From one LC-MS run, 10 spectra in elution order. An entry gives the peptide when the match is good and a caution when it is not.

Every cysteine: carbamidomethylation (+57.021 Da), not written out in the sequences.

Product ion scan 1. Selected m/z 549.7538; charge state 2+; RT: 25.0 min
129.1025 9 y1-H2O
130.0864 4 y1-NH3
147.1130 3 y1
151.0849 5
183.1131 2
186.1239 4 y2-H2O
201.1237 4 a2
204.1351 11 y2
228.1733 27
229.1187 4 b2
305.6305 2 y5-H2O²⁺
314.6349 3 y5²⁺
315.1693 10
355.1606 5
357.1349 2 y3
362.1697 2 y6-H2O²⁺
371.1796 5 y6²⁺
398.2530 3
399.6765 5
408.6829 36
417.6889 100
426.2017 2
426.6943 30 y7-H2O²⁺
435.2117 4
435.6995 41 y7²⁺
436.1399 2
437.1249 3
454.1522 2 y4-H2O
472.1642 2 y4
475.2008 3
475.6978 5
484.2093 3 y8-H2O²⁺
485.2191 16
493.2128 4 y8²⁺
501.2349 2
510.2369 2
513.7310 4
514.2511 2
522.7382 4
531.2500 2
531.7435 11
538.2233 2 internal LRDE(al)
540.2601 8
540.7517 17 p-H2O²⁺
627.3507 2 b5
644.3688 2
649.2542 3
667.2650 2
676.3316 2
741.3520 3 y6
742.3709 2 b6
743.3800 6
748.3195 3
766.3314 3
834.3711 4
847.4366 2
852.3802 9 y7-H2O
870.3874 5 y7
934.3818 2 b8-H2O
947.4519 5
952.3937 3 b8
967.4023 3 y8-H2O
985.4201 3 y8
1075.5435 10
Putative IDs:
1. LDELRDEGK with an aluminium ion in place of three protons (+23.958 Da) (unlocalised) | 90%

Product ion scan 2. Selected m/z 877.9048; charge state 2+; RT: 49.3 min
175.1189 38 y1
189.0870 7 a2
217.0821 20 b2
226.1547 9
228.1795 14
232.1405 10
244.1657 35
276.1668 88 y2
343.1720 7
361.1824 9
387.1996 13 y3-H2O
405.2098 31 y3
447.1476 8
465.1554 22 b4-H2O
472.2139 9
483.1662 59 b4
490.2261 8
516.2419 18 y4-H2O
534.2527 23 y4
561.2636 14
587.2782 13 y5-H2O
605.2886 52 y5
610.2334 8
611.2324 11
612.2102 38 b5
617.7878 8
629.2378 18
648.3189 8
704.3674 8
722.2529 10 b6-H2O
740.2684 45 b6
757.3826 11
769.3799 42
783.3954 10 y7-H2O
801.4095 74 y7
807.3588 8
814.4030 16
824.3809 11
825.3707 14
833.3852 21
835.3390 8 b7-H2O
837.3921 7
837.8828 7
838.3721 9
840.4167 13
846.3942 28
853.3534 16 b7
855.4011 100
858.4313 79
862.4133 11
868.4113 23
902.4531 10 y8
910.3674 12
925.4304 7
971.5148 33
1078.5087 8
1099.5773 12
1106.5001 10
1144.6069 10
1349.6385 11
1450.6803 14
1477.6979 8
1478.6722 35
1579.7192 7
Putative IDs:
1. SELEEQLTPVAEETR + an aluminium ion in place of three protons (+23.958 Da) (site open) | 90%

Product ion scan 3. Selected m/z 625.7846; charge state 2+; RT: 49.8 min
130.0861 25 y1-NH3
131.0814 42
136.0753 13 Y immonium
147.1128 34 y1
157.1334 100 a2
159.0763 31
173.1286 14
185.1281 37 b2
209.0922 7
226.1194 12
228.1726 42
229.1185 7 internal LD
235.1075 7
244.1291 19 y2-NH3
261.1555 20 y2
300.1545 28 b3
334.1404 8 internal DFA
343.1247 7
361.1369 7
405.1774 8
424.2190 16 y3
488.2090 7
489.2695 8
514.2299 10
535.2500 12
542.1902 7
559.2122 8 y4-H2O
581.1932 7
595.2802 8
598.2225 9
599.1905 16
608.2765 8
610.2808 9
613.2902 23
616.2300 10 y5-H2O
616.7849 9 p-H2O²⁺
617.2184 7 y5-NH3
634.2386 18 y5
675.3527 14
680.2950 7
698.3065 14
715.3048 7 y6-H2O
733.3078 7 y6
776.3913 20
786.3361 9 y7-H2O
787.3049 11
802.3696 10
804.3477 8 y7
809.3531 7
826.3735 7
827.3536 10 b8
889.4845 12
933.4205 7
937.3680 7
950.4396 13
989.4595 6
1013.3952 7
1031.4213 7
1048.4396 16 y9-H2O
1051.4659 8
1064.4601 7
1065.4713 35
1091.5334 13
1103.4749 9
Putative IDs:
1. ALDFAVGEYNK with an aluminium ion in place of three protons (+23.958 Da) (unlocalised) | 90%

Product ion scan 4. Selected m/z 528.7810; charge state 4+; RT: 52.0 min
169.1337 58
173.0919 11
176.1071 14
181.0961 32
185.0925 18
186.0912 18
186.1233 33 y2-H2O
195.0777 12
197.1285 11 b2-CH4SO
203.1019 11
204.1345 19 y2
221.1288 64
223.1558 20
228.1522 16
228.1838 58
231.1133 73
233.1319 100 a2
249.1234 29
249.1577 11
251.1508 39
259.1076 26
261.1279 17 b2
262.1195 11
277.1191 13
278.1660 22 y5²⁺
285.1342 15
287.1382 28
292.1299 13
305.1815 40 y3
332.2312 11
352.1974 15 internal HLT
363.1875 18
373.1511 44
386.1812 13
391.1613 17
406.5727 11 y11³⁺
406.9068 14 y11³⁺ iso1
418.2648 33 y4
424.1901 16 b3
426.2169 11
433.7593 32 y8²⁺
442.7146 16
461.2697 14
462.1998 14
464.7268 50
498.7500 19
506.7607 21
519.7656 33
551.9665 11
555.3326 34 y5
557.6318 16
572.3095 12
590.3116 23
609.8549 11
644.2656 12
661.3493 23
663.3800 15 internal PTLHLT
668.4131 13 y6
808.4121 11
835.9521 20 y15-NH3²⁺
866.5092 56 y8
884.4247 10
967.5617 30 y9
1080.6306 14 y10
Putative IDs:
1. M(ox)LYQNDLHLTPTLHLTGK isolated at M+1 | 99%
Modified residues: oxidation on M1; Elemental formula: C94H151N25O28S; Calculated monoisotopic mass: 2110.0881 Da; Order taken from the database: M1-L2, Q4-L7, P11-T12, G17-K18

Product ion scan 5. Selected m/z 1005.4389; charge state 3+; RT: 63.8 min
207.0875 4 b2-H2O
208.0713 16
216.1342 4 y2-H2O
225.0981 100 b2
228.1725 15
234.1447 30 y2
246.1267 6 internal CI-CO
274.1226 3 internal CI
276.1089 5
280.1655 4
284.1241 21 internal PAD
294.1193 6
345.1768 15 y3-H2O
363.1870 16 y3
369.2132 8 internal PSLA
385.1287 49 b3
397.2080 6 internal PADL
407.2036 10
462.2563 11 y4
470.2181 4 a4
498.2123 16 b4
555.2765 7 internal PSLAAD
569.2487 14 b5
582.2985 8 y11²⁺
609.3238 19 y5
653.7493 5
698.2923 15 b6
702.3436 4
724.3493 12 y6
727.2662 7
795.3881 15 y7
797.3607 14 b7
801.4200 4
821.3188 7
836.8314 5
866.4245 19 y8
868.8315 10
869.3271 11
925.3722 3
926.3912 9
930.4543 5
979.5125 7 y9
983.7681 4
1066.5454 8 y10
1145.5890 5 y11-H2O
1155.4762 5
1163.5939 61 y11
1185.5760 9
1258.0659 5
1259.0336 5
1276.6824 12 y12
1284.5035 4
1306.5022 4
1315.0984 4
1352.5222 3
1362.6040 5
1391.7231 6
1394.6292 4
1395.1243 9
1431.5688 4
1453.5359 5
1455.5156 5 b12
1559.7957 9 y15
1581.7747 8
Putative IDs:
1. SHCIAEVENDEM(ox)PADLPSLAADFVESK, carrying an aluminium ion in place of three protons (+23.958 Da) at an undetermined site | 90%

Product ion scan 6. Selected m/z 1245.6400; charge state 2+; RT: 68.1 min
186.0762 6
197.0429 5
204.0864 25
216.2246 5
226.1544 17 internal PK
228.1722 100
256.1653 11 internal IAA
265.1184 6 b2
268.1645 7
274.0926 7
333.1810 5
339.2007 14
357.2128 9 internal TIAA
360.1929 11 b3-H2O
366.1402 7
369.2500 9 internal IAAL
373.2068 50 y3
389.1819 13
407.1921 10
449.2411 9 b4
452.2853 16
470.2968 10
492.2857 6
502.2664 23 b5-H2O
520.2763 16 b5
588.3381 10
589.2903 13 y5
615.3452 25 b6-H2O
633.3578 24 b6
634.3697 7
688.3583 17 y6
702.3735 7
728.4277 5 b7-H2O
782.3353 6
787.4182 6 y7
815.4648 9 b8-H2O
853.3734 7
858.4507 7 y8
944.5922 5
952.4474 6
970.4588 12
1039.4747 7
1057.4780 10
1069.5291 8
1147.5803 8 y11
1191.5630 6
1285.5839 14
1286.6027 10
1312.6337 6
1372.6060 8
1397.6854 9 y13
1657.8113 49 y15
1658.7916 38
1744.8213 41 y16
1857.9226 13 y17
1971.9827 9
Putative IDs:
1. YTIAALLSPYSYSTTAVVTN(deam)PKE | 98%
Modified residues: deamidation on N20; Elemental formula: C114H176N24O38; Calculated monoisotopic mass: 2489.2577 Da; Order taken from the database: Y1-T2, I3-A4, P9-Y10, S11-Y12, S13-T15, T19-N20, P21-E23

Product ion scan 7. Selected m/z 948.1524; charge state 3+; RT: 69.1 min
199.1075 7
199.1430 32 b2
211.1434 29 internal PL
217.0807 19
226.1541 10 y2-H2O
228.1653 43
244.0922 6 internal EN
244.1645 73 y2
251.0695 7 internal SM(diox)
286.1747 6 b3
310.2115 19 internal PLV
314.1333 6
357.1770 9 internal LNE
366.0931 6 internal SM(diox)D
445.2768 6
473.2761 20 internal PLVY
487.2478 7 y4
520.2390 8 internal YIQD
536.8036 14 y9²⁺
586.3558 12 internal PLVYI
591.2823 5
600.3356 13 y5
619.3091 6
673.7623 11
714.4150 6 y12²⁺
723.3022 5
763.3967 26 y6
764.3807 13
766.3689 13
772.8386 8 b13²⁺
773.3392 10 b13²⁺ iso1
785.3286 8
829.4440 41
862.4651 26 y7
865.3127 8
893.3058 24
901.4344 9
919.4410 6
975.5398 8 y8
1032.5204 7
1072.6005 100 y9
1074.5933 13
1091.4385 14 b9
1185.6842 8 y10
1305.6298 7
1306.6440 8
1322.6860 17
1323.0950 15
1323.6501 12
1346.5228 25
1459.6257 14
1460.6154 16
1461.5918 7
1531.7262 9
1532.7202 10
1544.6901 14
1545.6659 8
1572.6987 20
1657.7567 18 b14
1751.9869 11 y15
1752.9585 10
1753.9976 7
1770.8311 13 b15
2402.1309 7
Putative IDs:
1. VVSM(diox)DENFHPLNELIPLVYIQDPK | 80%

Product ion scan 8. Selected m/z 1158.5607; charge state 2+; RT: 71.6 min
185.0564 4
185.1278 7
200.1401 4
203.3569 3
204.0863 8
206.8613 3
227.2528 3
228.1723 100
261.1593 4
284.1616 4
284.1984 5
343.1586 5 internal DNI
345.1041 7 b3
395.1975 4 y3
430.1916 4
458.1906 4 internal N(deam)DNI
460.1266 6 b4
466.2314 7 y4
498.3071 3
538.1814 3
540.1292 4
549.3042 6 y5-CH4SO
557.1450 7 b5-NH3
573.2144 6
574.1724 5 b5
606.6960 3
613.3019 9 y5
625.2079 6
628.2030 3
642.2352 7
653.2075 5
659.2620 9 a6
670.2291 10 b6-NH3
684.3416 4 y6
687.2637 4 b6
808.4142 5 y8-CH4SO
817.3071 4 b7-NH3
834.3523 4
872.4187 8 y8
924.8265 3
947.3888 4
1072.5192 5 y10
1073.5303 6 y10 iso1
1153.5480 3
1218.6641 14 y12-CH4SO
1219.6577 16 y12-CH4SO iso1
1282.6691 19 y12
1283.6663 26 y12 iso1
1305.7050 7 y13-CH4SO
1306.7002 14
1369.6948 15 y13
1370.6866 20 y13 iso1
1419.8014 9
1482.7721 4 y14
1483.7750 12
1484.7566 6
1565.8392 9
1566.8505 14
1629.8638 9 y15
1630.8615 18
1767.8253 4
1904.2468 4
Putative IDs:
1. NDN(deam)DNIFLSPLSISTAFAM(ox)TK | 80%
2. N(deam)DNDNIFLSPLSISTAFAM(ox)TK | 20%
The fragments leave the site open.

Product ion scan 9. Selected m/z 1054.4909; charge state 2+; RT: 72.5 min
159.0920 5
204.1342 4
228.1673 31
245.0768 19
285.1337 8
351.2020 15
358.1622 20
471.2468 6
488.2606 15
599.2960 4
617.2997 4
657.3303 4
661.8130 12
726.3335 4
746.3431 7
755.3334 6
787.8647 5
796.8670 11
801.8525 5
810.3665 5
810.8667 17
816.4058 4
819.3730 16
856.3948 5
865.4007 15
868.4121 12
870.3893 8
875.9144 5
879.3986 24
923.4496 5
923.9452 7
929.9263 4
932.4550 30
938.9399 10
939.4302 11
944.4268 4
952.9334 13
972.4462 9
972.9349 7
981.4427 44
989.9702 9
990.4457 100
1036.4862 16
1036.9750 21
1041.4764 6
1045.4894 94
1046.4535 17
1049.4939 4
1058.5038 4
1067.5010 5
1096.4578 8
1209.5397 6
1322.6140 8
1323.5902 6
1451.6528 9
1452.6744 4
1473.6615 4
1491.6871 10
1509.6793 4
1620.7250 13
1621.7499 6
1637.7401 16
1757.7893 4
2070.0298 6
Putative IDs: no reliable match

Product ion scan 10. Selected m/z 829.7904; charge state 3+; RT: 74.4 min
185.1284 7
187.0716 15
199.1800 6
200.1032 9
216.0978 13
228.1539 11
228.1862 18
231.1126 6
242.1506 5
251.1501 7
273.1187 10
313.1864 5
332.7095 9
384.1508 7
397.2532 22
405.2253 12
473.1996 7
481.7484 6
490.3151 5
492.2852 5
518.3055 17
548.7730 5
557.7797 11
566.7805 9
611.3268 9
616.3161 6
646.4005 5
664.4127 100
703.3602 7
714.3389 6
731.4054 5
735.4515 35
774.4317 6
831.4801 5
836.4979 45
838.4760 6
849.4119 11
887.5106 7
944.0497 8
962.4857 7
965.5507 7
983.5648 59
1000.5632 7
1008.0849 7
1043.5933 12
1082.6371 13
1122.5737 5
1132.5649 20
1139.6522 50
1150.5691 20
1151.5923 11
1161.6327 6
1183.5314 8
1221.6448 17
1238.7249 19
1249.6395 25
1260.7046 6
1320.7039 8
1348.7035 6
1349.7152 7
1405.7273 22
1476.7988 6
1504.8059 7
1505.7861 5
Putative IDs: unassigned

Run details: The sample analysed here came from Homo sapiens. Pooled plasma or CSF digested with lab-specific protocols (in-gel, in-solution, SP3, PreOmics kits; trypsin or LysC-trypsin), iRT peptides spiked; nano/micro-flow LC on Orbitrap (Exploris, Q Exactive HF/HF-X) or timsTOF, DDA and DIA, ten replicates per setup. Proteins were proteolysed with trypsin. Spectra were acquired by HCD fragmentation.